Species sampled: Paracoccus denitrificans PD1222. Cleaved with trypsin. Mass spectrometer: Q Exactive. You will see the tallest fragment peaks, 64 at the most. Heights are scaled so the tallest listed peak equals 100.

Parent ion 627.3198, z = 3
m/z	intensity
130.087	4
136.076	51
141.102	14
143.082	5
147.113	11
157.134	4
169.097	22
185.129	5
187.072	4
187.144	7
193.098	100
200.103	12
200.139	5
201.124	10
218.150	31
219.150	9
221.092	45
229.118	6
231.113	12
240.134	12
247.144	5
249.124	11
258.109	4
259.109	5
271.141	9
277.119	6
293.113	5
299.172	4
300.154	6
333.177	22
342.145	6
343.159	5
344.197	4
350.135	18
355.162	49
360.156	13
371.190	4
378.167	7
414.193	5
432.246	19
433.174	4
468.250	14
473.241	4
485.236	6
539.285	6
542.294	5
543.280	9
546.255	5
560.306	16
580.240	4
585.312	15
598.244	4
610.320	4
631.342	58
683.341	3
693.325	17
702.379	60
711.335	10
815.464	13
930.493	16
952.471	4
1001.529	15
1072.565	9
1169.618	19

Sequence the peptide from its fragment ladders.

Precursor (3+) at m/z 627.3198: neutral mass 1878.938 Da.

y series | from C-terminus | start H2O + H+ (19.018):
y1 147.113: +128.095 = K
y2 218.150: +71.037 = A
y3 333.177: +115.027 = D
y4 432.246: +99.069 = V
y5 560.306: +128.060 = Q
y6 631.342: +71.036 = A
y7 702.379: +71.037 = A
y8 815.464: +113.085 = L/I
y9 930.493: +115.029 = D
y10 1001.529: +71.036 = A
y11 1072.565: +71.036 = A
y12 1169.618: +97.053 = P
Mass difference, last y ion to MH+: 710.33 = a gap, not read here

Here is the b series, read from the N-terminus and starting from a proton (1.007):
b2 221.092: +220.085 = tentatively G + Y, order unknown
b3 350.135: +129.043 = E
b? 711.335: +361.200 = a gap, not read here

Reading, N- to C-terminus: [220.085]E[361.200]PAADLAAQVDAK (unresolved stretches are given as masses). Mass does not tell L from I, so L stands for either.

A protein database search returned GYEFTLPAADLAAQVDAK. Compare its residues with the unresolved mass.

220.085 Da is GY, whose residues add up to 220.085.
361.200 Da is FTL, whose residues add up to 361.200.
Its calculated mass is 1878.936 Da, and the precursor gives 1878.938.

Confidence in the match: 99%
Assignments: y1-NH3 at 130.087, immonium Y at 136.076, internal-PA-CO at 141.102, internal-AA at 143.082, y1 at 147.113, internal-LA-CO at 157.134, internal-PA at 169.097, internal-LA at 185.129, internal-AD at 187.072, a2 at 193.098, internal-AQ at 200.103, y2-H2O at 200.139, y2-NH3 at 201.124, y2 at 218.150, b2 at 221.092, internal-DL at 229.118, internal-FT-H2O at 231.113, internal-PAA at 240.134, internal-FT at 249.124, internal-AAD at 258.109, internal-EF-H2O at 259.109, internal-AAQ at 271.141, internal-EF at 277.119, internal-YE at 293.113, internal-AQV at 299.172, internal-ADL at 300.154, y3 at 333.177, internal-QVD at 343.159, b3 at 350.135, internal-PAAD at 355.162, internal-EFT-H2O at 360.156, internal-AADL at 371.190, internal-EFT at 378.167, y4 at 432.246, internal-PAADLA at 539.285, y5-H2O at 542.294, y5-NH3 at 543.280, y5 at 560.306, b5-H2O at 580.240, y12^2+ at 585.312, y6 at 631.342, a6 at 683.341, b6-H2O at 693.325, y7 at 702.379, b6 at 711.335, y8 at 815.464, y9 at 930.493, y10 at 1001.529, y11 at 1072.565, y12 at 1169.618